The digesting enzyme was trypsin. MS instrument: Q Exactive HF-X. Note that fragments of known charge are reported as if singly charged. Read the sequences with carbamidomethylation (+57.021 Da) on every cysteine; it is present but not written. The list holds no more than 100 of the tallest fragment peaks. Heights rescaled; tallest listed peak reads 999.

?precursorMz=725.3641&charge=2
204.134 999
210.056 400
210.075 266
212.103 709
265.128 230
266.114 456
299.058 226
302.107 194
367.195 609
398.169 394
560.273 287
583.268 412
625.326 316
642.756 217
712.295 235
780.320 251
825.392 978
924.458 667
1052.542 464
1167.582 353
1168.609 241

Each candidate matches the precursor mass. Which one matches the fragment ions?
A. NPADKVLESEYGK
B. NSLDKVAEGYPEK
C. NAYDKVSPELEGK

Best fit: A
Ion types: b and y; matched: 10 for A, 0 for B and 1 for C.

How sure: secure
Fragment assignments: 204.134 y2; 367.195 y3; 583.268 y5; 825.392 y7; 924.458 y8; 1052.542 y9; 1167.582 y10; 212.103 b2; 398.169 b4; 625.326 b6; 265.128 b3-H2O; 266.114 b3-NH3